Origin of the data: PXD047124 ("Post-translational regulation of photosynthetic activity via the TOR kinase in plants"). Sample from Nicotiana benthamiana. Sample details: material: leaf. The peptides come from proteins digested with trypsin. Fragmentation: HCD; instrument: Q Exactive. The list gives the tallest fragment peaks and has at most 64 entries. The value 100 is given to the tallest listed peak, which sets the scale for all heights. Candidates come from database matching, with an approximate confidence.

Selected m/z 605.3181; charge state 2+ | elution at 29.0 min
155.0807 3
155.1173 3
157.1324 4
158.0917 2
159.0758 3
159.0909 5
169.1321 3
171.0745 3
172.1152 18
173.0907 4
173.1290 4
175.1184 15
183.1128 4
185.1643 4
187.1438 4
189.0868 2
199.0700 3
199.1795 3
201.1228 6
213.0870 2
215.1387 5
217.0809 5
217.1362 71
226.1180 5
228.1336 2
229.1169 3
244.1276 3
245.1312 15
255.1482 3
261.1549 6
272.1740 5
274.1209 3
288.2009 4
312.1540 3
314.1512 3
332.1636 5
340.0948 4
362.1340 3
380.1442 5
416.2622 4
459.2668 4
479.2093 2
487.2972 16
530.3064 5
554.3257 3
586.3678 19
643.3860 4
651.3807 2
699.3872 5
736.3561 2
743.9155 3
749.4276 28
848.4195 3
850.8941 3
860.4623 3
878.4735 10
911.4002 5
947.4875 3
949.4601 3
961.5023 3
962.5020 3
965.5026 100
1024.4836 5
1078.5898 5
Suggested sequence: MISEYVAQLR
Estimated probability: 99%
PTMs: none | Elemental formula: C53H88N14O16S | Share of listed intensity explained: 69% | Backbone bonds with an ion: 9 of 9 | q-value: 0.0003 | Measured neutral mass: 1208.622 Da | Residues the ladder does not order: none
Labelled peaks: 175.1184 -> y1 | 288.2009 -> y2 | 416.2622 -> y3 | 487.2972 -> y4 | 586.3678 -> y5 | 749.4276 -> y6 | 878.4735 -> y7 | 965.5026 -> y8 | 1078.5898 -> y9 | 245.1312 -> b2 | 332.1636 -> b3 | 158.0917 -> y1-17 | 860.4623 -> y7-18 | 947.4875 -> y8-18 | 314.1512 -> b3-18 | 217.1362 -> a2 | 173.1290 -> internal-IS-28 | 183.1128 -> internal-IS-18 | 189.0868 -> internal-SE-28 | 199.0700 -> internal-SE-18 | 201.1228 -> internal-IS | 217.0809 -> internal-SE | 362.1340 -> internal-SEY-18 | 380.1442 -> internal-SEY | 479.2093 -> internal-SEYV